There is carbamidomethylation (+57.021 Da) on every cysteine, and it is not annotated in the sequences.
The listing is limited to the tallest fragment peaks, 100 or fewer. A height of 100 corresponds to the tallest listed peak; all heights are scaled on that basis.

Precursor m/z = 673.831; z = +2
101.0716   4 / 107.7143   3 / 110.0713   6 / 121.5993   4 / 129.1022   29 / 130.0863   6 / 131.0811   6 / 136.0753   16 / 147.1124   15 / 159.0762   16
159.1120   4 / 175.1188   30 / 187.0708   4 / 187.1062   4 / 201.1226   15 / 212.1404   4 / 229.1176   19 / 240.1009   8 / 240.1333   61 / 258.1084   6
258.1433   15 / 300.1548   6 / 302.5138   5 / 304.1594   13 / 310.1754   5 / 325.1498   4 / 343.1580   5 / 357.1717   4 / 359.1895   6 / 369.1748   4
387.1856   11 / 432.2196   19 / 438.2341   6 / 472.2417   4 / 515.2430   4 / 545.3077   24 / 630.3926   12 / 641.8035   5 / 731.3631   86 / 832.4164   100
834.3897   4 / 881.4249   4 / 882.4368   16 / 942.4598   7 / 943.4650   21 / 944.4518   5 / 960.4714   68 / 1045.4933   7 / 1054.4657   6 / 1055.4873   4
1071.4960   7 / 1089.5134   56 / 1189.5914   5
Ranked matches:
* ASVEQTGELQER (prob. 99%)
Theoretical neutral mass: 1345.6474 Da
Share of listed intensity explained: 74%
Cleavages seen: 9 of 11
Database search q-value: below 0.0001
Precursor neutral mass: 1345.647 Da
Residues the ladder does not order: A1-S2, G7-E8
Ion assignments: 101.0716 (immonium Q), 131.0811 (a2), 159.0762 (b2), 159.1120 (internal SV-CO), 175.1188 (y1), 187.0708 (internal GE), 187.1062 (internal SV), 201.1226 (internal VE-CO), 229.1176 (internal VE), 240.1333 (b3-H2O), 258.1084 (internal EQ), 258.1433 (b3), 300.1548 (internal GEL), 304.1594 (y2), 359.1895 (a4), 369.1748 (b4-H2O), 387.1856 (b4), 432.2196 (y3), 515.2430 (b5), 545.3077 (y4), 731.3631 (y6), 832.4164 (y7), 942.4598 (y8-H2O), 960.4714 (y8), 1071.4960 (y9-H2O), 1089.5134 (y9)

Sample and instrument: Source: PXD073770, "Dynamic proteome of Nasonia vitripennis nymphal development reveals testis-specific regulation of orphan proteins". The sample was obtained from Nasonia vitripennis. enzyme=trypsin. The spectra were recorded on Q Exactive HF.